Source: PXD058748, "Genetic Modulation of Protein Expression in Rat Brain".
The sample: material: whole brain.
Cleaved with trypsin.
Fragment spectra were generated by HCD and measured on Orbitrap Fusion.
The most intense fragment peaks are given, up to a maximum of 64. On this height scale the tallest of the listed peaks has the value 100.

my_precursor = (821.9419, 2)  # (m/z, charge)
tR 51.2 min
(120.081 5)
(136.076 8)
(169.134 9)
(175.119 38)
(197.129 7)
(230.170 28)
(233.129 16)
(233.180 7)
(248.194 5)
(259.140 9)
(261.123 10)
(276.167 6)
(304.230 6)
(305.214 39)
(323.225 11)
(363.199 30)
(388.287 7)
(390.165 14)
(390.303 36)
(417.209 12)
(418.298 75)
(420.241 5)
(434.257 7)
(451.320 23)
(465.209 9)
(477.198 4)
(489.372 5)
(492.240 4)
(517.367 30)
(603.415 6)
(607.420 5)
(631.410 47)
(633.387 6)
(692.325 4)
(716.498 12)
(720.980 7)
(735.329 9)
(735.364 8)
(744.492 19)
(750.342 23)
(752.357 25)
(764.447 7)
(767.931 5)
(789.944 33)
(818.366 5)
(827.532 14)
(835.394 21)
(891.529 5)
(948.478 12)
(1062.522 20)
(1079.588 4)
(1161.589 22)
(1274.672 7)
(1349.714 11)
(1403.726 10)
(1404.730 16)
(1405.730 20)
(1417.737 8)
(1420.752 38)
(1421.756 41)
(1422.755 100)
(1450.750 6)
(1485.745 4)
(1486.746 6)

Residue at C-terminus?
Arginine, symbol R.

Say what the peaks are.
175.119  y1
276.167  y2
363.199  y3
492.240  y4
752.357  y6
418.298  b1
517.367  b2
631.410  b3
744.492  b4
891.529  b5
259.140  y2-NH3
735.329  y6-NH3
835.394  y7-CH4SO
948.478  y8-CH4SO
1062.522  y9-CH4SO
1161.589  y10-CH4SO
827.532  b5-CH4SO
1349.714  b9-H2O
1450.750  b10-H2O
390.303  a1
489.372  a2
603.415  a3
716.498  a4
789.944  precursor-CH4SO²⁺
390.165  internal-PYE
477.198  internal-PYES
136.076  imm. Y
305.214  cleaved tag

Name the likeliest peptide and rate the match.
(+304.21)-LVNIM(+15.99)PYESTR (0.99)

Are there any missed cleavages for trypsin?
There are none.

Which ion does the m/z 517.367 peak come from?
m/z: 517.367 | Ion: b2 | Description: the first 2 residues (LV), charge 1+

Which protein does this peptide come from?
protein-tyrosine-phosphatase (Ptprd, A0ABK0LD14), residues 1692 to 1702.

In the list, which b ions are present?
b1, b2, b3, b4 and b5.